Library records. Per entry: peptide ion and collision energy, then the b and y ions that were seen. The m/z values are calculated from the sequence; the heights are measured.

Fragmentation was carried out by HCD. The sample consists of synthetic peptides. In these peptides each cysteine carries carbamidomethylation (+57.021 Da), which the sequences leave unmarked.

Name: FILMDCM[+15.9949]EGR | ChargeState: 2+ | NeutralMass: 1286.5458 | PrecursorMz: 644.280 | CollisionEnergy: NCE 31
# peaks
(175.119,269) (y1)
(232.140,132) (y2)
(261.160,999) (b2)
(361.183,81) (y3)
(374.244,171) (b3)
(457.662,3) (y7²⁺)
(505.284,32) (b4)
(508.218,25) (y4)
(927.377,2) (b7)
(1113.441,10) (b9)
(1140.485,2) (y9)

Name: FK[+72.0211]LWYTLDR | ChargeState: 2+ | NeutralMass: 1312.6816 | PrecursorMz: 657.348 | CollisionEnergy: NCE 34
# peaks
(175.119,291) (y1)
(290.146,33) (y2)
(348.192,518) (b2)
(403.230,37) (y3)
(461.276,152) (b3)
(504.278,144) (y4)
(647.355,26) (b4)
(667.341,362) (y5)
(810.419,6) (b5)
(853.420,707) (y6)
(966.504,999) (y7)
(1166.620,72) (y8)

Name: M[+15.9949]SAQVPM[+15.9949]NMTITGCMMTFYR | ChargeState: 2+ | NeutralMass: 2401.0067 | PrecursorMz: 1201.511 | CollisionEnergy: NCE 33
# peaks
(175.119,320) (y1)
(235.075,864) (b2)
(306.112,553) (b3)
(338.182,119) (y2)
(434.170,999) (b4)
(485.251,130) (y3)
(533.239,198) (b5)
(586.298,108) (y4)
(717.339,59) (y5)

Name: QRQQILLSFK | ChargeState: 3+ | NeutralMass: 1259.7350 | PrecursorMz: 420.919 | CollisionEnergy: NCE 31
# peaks
(147.113,949) (y1)
(207.116,233) (b3²⁺)
(247.652,15) (y4²⁺)
(271.146,265) (b4²⁺)
(285.167,181) (b2)
(294.181,616) (y2)
(327.688,91) (b5²⁺)
(381.213,697) (y3)
(413.226,533) (b3)
(494.297,879) (y4)
(541.284,964) (b4)
(566.846,31) (y9²⁺)
(607.381,999) (y5)
(654.368,257) (b5)
(720.465,149) (y6)
(767.452,87) (b6)
(880.536,5) (b7)
(967.568,11) (b8)

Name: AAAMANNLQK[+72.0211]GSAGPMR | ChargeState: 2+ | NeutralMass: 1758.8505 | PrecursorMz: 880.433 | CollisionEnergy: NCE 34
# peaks
(143.081,274) (b2)
(175.119,263) (y1)
(214.119,708) (b3)
(345.159,205) (b4)
(403.212,90) (y3)
(416.196,81) (b5)
(460.234,436) (y4)
(502.253,83) (y9²⁺)
(530.239,45) (b6)
(531.271,208) (y5)
(618.303,285) (y6)
(675.324,999) (y7)
(757.366,84) (b8)
(875.440,798) (y8)
(885.425,88) (b9)
(1003.499,932) (y9)
(1116.583,646) (y10)
(1230.626,508) (y11)
(1344.669,756) (y12)
(1415.706,600) (y13)
(1546.746,108) (y14)

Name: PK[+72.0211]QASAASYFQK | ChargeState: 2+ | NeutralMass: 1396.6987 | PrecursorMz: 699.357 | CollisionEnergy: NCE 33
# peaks
(147.113,395) (y1)
(275.171,222) (y2)
(298.176,999) (b2)
(363.693,41) (b7²⁺)
(407.209,34) (b8²⁺)
(422.240,389) (y3)
(426.235,639) (b3)
(497.272,255) (b4)
(584.304,105) (b5)
(585.303,233) (y4)
(650.830,99) (y11²⁺)
(655.341,91) (b6)
(672.335,298) (y5)
(726.378,88) (b7)
(743.372,174) (y6)
(813.410,144) (b8)
(814.409,243) (y7)
(901.441,350) (y8)
(972.479,638) (y9)
(976.473,47) (b9)
(1100.537,624) (y10)
(1123.542,46) (b10)
(1300.653,131) (y11)

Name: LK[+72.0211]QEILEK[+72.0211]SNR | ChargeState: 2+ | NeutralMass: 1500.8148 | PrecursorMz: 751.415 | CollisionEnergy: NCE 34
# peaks
(175.119,298) (y1)
(289.162,27) (y2)
(314.207,486) (b2)
(353.180,46) (y5²⁺)
(376.194,160) (y3)
(442.266,88) (b3)
(466.264,29) (y7²⁺)
(571.309,114) (b4)
(576.310,168) (y4)
(684.393,46) (b5)
(705.353,312) (y5)
(818.437,545) (y6)
(931.521,353) (y7)
(1060.563,486) (y8)
(1188.622,999) (y9)

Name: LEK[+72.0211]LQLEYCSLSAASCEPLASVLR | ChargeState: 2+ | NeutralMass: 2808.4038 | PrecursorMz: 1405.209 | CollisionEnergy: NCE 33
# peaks
(175.119,220) (y1)
(243.134,106) (b2)
(288.203,126) (y2)
(387.271,70) (y3)
(443.250,999) (b3)
(474.303,225) (y4)
(545.341,170) (y5)
(556.334,194) (b4)
(658.425,29) (y6)
(684.393,273) (b5)
(755.477,876) (y7)
(797.477,126) (b6)
(884.520,189) (y8)
(926.519,103) (b7)
(1089.583,61) (b8)
(1261.611,42) (b22²⁺)

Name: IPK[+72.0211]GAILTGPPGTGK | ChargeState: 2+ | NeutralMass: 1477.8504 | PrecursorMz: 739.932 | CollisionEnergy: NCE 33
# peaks
(147.113,70) (y1)
(204.134,105) (y2)
(211.144,77) (b2)
(305.182,53) (y3)
(362.203,32) (y4)
(411.260,258) (b3)
(459.256,136) (y5)
(468.282,64) (b4)
(539.319,282) (b5)
(556.309,388) (y6)
(613.330,392) (y7)
(634.864,33) (y13²⁺)
(652.403,185) (b6)
(683.390,999) (y14²⁺)
(714.378,332) (y8)
(765.487,36) (b7)
(827.462,320) (y9)
(866.535,11) (b8)
(923.556,54) (b9)
(940.546,193) (y10)
(1011.583,101) (y11)
(1068.605,572) (y12)
(1268.721,233) (y13)
(1365.774,43) (y14)

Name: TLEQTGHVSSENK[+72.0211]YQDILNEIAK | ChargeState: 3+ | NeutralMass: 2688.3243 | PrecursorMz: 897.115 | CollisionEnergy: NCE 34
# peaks
(147.113,820) (y1)
(215.139,951) (b2)
(218.150,621) (y2)
(331.234,294) (y3)
(344.182,187) (b3)
(460.277,277) (y4)
(574.320,787) (y5)
(687.404,876) (y6)
(742.355,505) (b13²⁺)
(767.368,519) (b7)
(800.488,732) (y7)
(866.437,969) (b8)
(915.515,999) (y8)
(945.429,142) (b16²⁺)
(953.469,427) (b9)
(1043.573,737) (y9)
(1169.543,289) (b11)
(1206.636,733) (y10)
(1283.586,601) (b12)
(1406.753,136) (y11)
(1483.702,452) (b13)

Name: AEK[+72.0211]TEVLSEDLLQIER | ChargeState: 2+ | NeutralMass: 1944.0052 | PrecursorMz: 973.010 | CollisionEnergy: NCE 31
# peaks
(175.119,265) (y1)
(201.087,121) (b2)
(304.162,237) (y2)
(401.203,769) (b3)
(417.246,280) (y3)
(502.251,312) (b4)
(545.304,267) (y4)
(631.293,131) (b5)
(658.388,160) (y5)
(730.362,97) (b6)
(771.472,196) (y6)
(843.446,55) (b7)
(886.499,303) (y7)
(1015.542,278) (y8)
(1102.574,999) (y9)
(1215.658,858) (y10)
(1287.631,12) (b11)
(1314.726,305) (y11)
(1400.716,12) (b12)
(1443.769,262) (y12)
(1544.817,424) (y13)

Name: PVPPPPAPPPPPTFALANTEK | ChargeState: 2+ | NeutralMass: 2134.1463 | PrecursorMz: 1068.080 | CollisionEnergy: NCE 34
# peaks
(147.113,181) (y1)
(197.128,190) (b2)
(276.155,149) (y2)
(294.181,84) (b3)
(377.203,177) (y3)
(391.234,34) (b4)
(491.246,136) (y4)
(546.290,28) (y10²⁺)
(562.283,131) (y5)
(594.817,78) (y11²⁺)
(643.343,154) (y12²⁺)
(675.367,93) (y6)
(691.869,145) (y13²⁺)
(740.396,510) (y14²⁺)
(746.404,57) (y7)
(775.914,32) (y15²⁺)
(824.441,34) (y16²⁺)
(872.967,999) (y17²⁺)
(893.473,29) (y8)
(921.493,391) (y18²⁺)
(970.020,702) (y19²⁺)
(1091.573,46) (y10)
(1188.626,173) (y11)
(1285.679,523) (y12)
(1382.731,318) (y13)
(1479.784,615) (y14)
(1550.821,64) (y15)
(1647.874,66) (y16)
(1744.927,201) (y17)

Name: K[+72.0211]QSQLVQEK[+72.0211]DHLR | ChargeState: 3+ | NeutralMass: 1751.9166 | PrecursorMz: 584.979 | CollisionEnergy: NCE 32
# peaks
(175.119,404) (y1)
(213.135,47) (y3²⁺)
(270.648,8) (y4²⁺)
(272.640,26) (b4²⁺)
(288.203,219) (y2)
(329.182,999) (b2)
(370.706,52) (y5²⁺)
(378.716,34) (b6²⁺)
(416.214,102) (b3)
(425.262,507) (y3)
(499.257,145) (y7²⁺)
(540.289,394) (y4)
(544.273,296) (b4)
(548.791,134) (y8²⁺)
(605.333,121) (y9²⁺)
(657.357,485) (b5)
(669.362,66) (y10²⁺)
(712.878,445) (y11²⁺)
(740.405,380) (y5)
(756.425,69) (b6)
(776.908,56) (y12²⁺)
(869.448,553) (y6)
(884.484,6) (b7)
(997.506,752) (y7)
(1013.526,32) (b8)
(1096.575,211) (y8)
(1209.659,141) (y9)
(1337.717,2) (y10)